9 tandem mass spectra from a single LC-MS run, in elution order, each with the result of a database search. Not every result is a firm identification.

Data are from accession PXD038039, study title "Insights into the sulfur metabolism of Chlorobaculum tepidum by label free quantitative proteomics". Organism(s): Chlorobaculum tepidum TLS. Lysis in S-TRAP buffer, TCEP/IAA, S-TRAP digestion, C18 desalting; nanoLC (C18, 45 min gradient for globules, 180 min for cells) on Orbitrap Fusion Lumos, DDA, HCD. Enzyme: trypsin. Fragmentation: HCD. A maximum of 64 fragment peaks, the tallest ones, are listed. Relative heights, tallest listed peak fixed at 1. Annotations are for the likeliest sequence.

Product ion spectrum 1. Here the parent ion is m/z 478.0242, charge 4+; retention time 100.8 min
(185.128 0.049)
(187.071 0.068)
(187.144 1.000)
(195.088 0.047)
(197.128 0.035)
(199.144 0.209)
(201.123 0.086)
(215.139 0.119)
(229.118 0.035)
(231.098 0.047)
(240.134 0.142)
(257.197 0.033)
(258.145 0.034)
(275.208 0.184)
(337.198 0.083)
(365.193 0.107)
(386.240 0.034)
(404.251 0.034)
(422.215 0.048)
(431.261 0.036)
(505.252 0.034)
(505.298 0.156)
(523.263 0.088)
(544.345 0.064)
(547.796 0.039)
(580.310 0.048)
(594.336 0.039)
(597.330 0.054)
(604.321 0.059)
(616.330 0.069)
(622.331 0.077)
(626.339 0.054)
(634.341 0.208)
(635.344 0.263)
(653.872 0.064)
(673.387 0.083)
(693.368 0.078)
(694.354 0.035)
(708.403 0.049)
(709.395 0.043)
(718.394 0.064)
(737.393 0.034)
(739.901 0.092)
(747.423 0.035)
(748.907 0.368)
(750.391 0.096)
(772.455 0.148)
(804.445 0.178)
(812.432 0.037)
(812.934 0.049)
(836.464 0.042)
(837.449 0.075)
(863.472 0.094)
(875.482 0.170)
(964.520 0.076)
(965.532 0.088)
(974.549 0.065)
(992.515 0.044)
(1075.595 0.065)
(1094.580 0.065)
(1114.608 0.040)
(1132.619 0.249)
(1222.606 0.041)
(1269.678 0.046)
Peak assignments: 275.208 is y2; 404.251 is y3; 505.298 is y4; 634.341 is y5; 747.423 is y6; 804.445 is y7; 875.482 is y8; 974.549 is y9; 1075.595 is y10; 1132.619 is y11; 1269.678 is y12; 635.344 is y12++; 748.907 is y15++; 199.144 is b2; 257.197 is y2-H2O; 386.240 is y3-H2O; 616.330 is y5-H2O; 1114.608 is y11-H2O; 626.339 is y12-H2O++; 739.901 is y15-H2O++; 187.144 is TI-CO internal; 195.088 is HG internal; 197.128 is TI-H2O internal; 201.123 is VT internal; 215.139 is TI internal; 231.098 is ET internal; 240.134 is EK-H2O internal; 258.145 is EK internal; 365.193 is GGIH internal
Possible identities:
1. VVTIGGIHGTVAGIETEKK, 99%
PTMs: none

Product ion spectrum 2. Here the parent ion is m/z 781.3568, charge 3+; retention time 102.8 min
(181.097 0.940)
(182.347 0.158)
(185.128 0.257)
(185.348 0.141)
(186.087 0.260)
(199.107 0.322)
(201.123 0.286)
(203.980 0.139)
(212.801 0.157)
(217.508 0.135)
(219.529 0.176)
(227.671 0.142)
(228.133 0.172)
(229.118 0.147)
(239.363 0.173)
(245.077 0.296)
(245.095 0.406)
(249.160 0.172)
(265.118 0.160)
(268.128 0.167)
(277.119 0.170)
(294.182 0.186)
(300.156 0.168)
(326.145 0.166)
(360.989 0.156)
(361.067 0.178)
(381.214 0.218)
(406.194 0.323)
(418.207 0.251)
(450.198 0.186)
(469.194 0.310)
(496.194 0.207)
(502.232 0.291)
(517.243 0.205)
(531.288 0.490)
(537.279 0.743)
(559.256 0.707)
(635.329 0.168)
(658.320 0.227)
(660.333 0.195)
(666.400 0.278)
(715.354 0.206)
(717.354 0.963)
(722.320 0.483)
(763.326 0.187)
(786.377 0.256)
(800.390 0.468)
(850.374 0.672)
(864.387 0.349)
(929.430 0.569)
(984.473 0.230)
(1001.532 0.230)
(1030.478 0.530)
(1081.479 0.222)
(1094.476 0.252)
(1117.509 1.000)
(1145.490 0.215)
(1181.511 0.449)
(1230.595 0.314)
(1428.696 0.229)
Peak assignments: 418.207 is y3; 531.288 is y4; 660.333 is y5; 717.354 is y6; 864.387 is y7; 1094.476 is y9; 1181.511 is y10; 245.095 is b2; 502.232 is b5; 559.256 is b6; 722.320 is b7; 850.374 is b8; 800.390 is y7-CH4SO; 929.430 is y8-CH4SO; 1030.478 is y9-CH4SO; 1117.509 is y10-CH4SO; 1428.696 is y13-CH4SO; 181.097 is b2-CH4SO; 268.128 is b3-CH4SO; 658.320 is b7-CH4SO; 786.377 is b8-CH4SO; 984.473 is b10-CH4SO; 1230.595 is b12-H2O; 228.133 is AVG internal; 300.156 is GEL internal
Possible identities:
1. M(ox)PSAVGYQPTLSTEM(ox)GELQDR, 98%
PTMs: oxidation on M1 and oxidation on M15

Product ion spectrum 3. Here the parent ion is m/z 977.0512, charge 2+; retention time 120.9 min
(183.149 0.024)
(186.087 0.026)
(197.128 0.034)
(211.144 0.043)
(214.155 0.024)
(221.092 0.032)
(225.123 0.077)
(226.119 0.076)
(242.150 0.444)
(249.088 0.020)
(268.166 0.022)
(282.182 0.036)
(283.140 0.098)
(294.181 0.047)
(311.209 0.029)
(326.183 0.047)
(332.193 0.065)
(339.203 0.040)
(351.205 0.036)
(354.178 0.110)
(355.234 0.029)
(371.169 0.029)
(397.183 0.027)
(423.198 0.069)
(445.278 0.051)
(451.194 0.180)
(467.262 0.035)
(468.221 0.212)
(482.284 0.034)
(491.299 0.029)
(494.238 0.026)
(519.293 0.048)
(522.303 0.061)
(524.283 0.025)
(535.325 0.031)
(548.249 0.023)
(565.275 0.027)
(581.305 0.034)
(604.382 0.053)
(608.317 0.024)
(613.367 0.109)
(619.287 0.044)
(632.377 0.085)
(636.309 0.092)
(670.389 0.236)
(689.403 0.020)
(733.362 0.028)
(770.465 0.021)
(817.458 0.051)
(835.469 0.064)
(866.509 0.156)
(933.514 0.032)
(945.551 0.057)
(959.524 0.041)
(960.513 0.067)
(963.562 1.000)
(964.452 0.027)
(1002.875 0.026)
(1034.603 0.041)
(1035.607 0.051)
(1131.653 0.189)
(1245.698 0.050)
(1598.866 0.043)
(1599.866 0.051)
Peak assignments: 332.193 is y3; 445.278 is y4; 613.367 is y6; 670.389 is y7; 866.509 is y9; 963.562 is y10; 482.284 is y10++; 1034.603 is y11; 1131.653 is y12; 1245.698 is y13; 1598.866 is y18; 242.150 is b2; 355.234 is b3; 225.123 is b2-NH3; 214.155 is a2; 183.149 is IP-CO internal; 186.087 is AN internal; 197.128 is PV internal; 211.144 is IP internal; 226.119 is PAG internal; 282.182 is IPA internal; 283.140 is ANP internal; 294.181 is PPV internal; 339.203 is QIP internal; 351.205 is PPVG internal; 354.178 is ANPA internal; 467.262 is PALGQ internal; 468.221 is PAGGAN internal; 519.293 is PAPPVG internal; 535.325 is PVGPAL internal; 1035.607 is y11 isotope; 1599.866 is y18 isotope
Possible identities:
1. LQIPAGGANPAPPVGPALGQK, 99%
PTMs: none

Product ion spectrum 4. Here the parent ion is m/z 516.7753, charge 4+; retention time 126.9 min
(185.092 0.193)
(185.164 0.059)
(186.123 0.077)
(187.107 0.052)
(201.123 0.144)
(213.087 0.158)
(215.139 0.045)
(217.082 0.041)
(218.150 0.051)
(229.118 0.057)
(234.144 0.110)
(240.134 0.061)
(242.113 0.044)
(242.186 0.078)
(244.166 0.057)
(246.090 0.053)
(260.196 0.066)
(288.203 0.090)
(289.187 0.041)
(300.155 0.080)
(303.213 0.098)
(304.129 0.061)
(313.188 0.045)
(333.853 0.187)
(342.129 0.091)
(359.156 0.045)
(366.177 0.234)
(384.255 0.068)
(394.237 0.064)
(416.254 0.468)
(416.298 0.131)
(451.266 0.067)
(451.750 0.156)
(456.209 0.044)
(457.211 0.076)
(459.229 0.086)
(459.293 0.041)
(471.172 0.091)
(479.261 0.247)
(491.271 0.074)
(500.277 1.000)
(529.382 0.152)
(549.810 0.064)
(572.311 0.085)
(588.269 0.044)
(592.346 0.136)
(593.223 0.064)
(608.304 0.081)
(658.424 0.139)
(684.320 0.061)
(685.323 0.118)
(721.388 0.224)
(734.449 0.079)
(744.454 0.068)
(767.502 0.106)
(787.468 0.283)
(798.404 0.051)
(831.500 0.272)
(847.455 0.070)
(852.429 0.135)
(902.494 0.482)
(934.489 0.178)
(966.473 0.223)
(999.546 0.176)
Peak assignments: 303.213 is y2; 416.298 is y3; 529.382 is y4; 658.424 is y5; 787.468 is y6; 394.237 is y6++; 902.494 is y7; 451.750 is y7++; 999.546 is y8; 500.277 is y8++; 333.853 is y8+++; 549.810 is y9++; 229.118 is b2; 366.177 is b3; 479.261 is b4; 240.134 is b4++; 592.346 is b5; 721.388 is b6; 852.429 is b7; 966.473 is b8; 491.271 is y8-H2O++; 201.123 is a2; 451.266 is a4; 185.092 is PD-CO internal; 213.087 is PD internal; 242.186 is IK internal; 246.090 is MN internal; 342.129 is PDE internal; 471.172 is PDEE internal
Possible identities:
1. IDHIIEMNVPDEEIIKR, 99%
PTMs: none

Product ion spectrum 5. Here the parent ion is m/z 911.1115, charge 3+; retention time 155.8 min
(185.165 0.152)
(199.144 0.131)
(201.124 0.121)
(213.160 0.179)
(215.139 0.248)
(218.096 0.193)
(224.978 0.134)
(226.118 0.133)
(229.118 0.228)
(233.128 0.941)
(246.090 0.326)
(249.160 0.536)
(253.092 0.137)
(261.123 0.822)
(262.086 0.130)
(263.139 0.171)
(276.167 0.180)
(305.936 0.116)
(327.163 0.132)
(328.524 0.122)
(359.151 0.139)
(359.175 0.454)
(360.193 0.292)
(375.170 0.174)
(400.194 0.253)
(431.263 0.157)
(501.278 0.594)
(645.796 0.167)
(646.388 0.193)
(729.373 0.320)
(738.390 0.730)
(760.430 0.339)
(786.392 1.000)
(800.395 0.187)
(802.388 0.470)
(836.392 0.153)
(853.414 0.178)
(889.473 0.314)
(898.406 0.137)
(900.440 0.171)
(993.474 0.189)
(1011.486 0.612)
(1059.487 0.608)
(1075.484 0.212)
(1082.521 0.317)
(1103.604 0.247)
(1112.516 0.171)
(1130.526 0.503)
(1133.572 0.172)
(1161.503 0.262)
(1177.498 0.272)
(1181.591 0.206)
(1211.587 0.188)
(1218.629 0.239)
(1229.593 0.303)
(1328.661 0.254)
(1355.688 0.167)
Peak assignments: 276.167 is y2; 501.278 is y4; 729.373 is y6; 786.392 is y7; 1059.487 is y10; 1130.526 is y11; 1229.593 is y12; 1328.661 is y13; 246.090 is b2; 359.175 is b3; 1177.498 is b12; 1112.516 is y11-H2O; 1211.587 is y12-H2O; 218.096 is a2
Possible identities:
1. NMITGAAQM(ox)DGAILVVAGTDGPMPQTR, 70%
2. NM(ox)ITGAAQMDGAILVVAGTDGPMPQTR, 20%

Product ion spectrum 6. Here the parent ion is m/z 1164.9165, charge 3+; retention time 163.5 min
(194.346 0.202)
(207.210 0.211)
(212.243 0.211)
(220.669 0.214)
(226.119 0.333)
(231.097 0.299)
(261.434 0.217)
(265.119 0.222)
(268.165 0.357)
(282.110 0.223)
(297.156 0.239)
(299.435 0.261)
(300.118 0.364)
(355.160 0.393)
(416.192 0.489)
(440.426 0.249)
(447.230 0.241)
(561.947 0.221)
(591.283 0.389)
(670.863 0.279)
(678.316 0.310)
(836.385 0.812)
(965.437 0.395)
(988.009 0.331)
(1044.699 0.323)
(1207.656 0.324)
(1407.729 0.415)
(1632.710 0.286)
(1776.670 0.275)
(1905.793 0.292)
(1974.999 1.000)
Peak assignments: 1207.656 is y10; 1407.729 is y12; 1974.999 is y19; 988.009 is y19++
Possible identities:
1. FGVSAAPAVM(ox)AGAVMAAPAGEAAAAEEKTEFDVVLK, 35%
2. FGVSAAPAVMAGAVM(ox)AAPAGEAAAAEEKTEFDVVLK, 20%

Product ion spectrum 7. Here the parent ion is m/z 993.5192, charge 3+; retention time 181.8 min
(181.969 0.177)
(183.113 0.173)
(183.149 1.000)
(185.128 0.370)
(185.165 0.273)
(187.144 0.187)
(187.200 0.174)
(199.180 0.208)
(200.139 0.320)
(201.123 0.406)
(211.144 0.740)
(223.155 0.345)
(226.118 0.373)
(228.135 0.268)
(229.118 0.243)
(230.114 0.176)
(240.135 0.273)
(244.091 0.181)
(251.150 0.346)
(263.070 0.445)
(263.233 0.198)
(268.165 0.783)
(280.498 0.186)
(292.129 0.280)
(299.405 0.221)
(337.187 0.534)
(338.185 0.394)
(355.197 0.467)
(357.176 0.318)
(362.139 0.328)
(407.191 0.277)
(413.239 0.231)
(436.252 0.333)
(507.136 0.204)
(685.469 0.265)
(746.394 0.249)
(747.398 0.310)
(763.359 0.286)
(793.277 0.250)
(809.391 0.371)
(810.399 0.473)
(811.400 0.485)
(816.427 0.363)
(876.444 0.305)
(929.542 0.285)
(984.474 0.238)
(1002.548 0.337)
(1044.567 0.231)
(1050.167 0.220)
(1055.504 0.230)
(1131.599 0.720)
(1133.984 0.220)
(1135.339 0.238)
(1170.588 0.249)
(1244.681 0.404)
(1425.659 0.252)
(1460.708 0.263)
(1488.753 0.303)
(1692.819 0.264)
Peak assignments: 685.469 is y6; 929.542 is y8; 1044.567 is y9; 1131.599 is y10; 1244.681 is y11; 1488.753 is y13; 1692.819 is y15; 407.191 is b3; 763.359 is b6; 876.444 is b7; 809.391 is y14-H2O++
Possible identities:
1. YKDLQDIIAILGM(ox)DELSDEDKLVVAR, 90%
PTMs: oxidation on M13

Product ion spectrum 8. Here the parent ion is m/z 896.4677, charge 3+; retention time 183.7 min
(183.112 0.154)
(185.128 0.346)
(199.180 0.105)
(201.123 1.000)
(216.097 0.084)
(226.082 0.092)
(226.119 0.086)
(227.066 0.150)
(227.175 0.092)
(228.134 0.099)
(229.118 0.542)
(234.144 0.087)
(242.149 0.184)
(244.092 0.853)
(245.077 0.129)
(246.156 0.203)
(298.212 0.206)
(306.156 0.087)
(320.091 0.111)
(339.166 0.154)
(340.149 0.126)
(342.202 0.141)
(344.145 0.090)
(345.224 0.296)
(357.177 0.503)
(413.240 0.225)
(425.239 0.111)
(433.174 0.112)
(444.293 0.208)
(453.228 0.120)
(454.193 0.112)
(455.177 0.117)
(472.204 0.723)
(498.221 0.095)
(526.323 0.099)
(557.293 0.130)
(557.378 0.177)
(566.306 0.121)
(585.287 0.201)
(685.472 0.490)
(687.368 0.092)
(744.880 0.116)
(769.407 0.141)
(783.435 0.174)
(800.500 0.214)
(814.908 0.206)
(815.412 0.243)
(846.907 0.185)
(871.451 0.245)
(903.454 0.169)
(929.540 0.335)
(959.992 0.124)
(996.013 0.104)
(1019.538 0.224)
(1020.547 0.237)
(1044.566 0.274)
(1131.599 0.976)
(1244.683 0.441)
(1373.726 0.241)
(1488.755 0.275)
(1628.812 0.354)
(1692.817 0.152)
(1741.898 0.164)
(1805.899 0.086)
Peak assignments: 246.156 is y2; 345.224 is y3; 444.293 is y4; 557.378 is y5; 685.472 is y6; 800.500 is y7; 929.540 is y8; 1044.566 is y9; 1131.599 is y10; 566.306 is y10++; 1244.683 is y11; 1373.726 is y12; 687.368 is y12++; 1488.755 is y13; 744.880 is y13++; 1692.817 is y15; 846.907 is y15++; 1805.899 is y16; 903.454 is y16++; 959.992 is y17++; 229.118 is b2; 357.177 is b3; 472.204 is b4; 585.287 is b5; 769.407 is b7; 557.293 is y10-H2O++; 1628.812 is y15-CH4SO; 814.908 is y15-CH4SO++; 1741.898 is y16-CH4SO; 871.451 is y16-CH4SO++; 339.166 is b3-H2O; 340.149 is b3-NH3; 454.193 is b4-H2O; 455.177 is b4-NH3; 201.123 is a2; 185.128 is IA internal; 199.180 is II-CO internal; 216.097 is QD-CO internal; 227.066 is DE-H2O internal; 227.175 is II internal; 242.149 is LQ internal; 244.092 is QD internal; 245.077 is DE internal; 298.212 is IIA internal; 320.091 is GM(ox)D internal; 342.202 is DII internal; 413.240 is DIIA internal; 433.174 is LGM(ox)D internal; 815.412 is y15-CH4SO++ isotope
Possible identities:
1. DLQDIIAILGM(ox)DELSDEDKLVVAR, 99%
PTMs: oxidation on M11

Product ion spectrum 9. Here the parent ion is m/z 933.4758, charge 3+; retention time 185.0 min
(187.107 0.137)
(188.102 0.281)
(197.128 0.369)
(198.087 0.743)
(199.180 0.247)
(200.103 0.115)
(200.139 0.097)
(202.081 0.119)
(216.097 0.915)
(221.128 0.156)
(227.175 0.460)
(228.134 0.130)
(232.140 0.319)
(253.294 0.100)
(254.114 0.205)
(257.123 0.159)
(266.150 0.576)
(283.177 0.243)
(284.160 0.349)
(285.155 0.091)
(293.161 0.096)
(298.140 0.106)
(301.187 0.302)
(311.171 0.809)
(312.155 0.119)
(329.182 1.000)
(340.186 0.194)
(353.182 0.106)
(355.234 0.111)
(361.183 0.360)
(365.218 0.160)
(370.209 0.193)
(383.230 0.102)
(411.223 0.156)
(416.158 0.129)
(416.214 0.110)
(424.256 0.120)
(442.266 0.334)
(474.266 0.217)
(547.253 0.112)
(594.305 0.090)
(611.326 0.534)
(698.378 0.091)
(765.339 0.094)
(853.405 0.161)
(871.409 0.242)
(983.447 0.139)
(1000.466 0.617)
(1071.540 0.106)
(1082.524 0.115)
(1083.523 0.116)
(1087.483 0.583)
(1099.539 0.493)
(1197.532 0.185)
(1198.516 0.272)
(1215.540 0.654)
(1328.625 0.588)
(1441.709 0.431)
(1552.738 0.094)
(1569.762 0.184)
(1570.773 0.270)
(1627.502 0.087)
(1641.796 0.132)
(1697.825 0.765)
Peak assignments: 232.140 is y2; 361.183 is y3; 474.266 is y4; 611.326 is y5; 871.409 is y7; 1087.483 is y9; 1215.540 is y10; 1328.625 is y11; 1441.709 is y12; 1569.762 is y13; 1697.825 is y15; 216.097 is b2; 329.182 is b3; 442.266 is b4; 853.405 is y7-H2O; 1197.532 is y10-H2O; 1198.516 is y10-NH3; 1552.738 is y13-NH3; 198.087 is b2-H2O; 311.171 is b3-H2O; 312.155 is b3-NH3; 424.256 is b4-H2O; 188.102 is a2; 301.187 is a3; 199.180 is II-CO internal; 200.103 is AQ internal; 200.139 is NI-CO internal; 202.081 is SN internal; 227.175 is II internal; 228.134 is NI internal; 257.123 is GAQ internal; 285.155 is NIG internal; 355.234 is QLI internal; 370.209 is IGAQ internal; 416.214 is TSNI internal; 1570.773 is y13 isotope
Possible identities:
1. NTIIIMTSNIGAQLIQSEMEHLEGR, 99%
PTMs: none